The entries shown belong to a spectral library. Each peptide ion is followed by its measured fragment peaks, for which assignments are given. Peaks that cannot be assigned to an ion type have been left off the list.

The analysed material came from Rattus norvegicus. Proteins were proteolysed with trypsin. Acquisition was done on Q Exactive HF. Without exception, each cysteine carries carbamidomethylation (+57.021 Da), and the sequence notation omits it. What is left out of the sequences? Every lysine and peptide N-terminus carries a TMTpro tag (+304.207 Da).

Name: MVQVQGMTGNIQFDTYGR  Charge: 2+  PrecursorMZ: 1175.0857
175.119 <5> (y1)
305.214 <7> (whole tag)
408.260 <9> (a1)
436.255 <33> (b1)
496.251 <31> (y4)
507.328 <4> (a2)
535.323 <21> (b2)
611.278 <6> (y5)
635.387 <4> (a3)
663.382 <32> (b3)
734.455 <5> (a4)
758.346 <6> (y6)
762.450 <19> (b4)
886.404 <7> (y7)
890.508 <14> (b5)
947.530 <8> (b6)
999.490 <4> (y8)
1078.571 <7> (b7)
1170.551 <9> (y10)
1179.619 <4> (b8)
1271.601 <11> (y11)
1350.680 <6> (b10)
1402.642 <5> (y12)
1459.663 <26> (y13)
1463.768 <5> (b11)
1570.699 <9> (y14-17)
1587.722 <21> (y14)
1686.790 <16> (y15)
1797.825 <6> (y16-17)
1814.849 <14> (y16)
1913.916 <12> (y17)
2349.160 <100> (prec)
Estimated confidence: confident

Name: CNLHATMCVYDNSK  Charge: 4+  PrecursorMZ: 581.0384
110.071 <27> (immonium H)
136.076 <96> (immonium Y)
305.215 <18> (whole tag)
451.320 <67> (y1)
520.342 <8> (y2-18)
538.352 <43> (y2)
635.369 <17> (y3-17)
652.395 <17> (y3)
750.396 <31> (y4-17)
767.422 <15> (y4)
913.457 <9> (y5-17)
1001.515 <19> (b6)
1104.562 <8> (a7)
1115.529 <11> (b7-17)
1132.555 <33> (b7)
1264.592 <62> (a8)
1275.561 <18> (b8-17)
1292.587 <100> (b8)
1363.661 <35> (a9)
1391.656 <41> (b9)
1669.745 <19> (b11)
Estimated confidence: confident

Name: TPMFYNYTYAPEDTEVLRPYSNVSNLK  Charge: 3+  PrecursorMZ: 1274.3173
136.076 <10> (immonium Y)
305.214 <17> (whole tag)
378.267 <13> (a1)
406.262 <100> (b1)
451.320 <25> (y1)
634.355 <22> (b3)
765.478 <15> (y4)
781.423 <31> (b4)
944.485 <21> (b5)
1058.531 <20> (b6)
1221.593 <19> (b7)
1322.640 <14> (b8)
1325.739 <20> (y9)
1485.702 <11> (b9)
1556.742 <22> (b10)
1693.992 <13> (y12)
1924.082 <61> (y14)
2039.113 <12> (y15)
2265.204 <75> (y17)
2336.242 <32> (y18)
2499.307 <23> (y19)
2600.353 <26> (y20)
2763.417 <17> (y21)
3397.661 <15> (y26-18)
Estimated confidence: confident

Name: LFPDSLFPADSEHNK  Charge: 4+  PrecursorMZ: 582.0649
110.071 <15> (immonium H)
120.081 <67> (immonium F)
141.102 <7> (int. PA-28)
169.097 <5> (int. PA)
213.087 <11> (int. PD)
282.108 <11> (int. PDS-18)
284.124 <8> (int. PAD)
300.119 <7> (int. PDS)
305.214 <11> (whole tag)
390.304 <6> (a1)
418.298 <33> (b1)
451.320 <26> (y1)
500.198 <5> (int. PADSE)
537.373 <6> (a2)
565.366 <97> (b2)
637.258 <9> (int. PADSEH)
702.422 <29> (y3)
777.446 <24> (b4)
831.465 <5> (y4)
836.483 <5> (a5)
846.468 <33> (b5-18)
864.478 <42> (b5)
918.496 <12> (y5)
949.568 <5> (a6)
959.552 <7> (b6-18)
977.563 <16> (b6)
1033.523 <14> (y6)
1104.561 <21> (y7)
1184.591 <7> (y8-17)
1201.613 <100> (y8)
1348.682 <23> (y9)
Estimated confidence: confident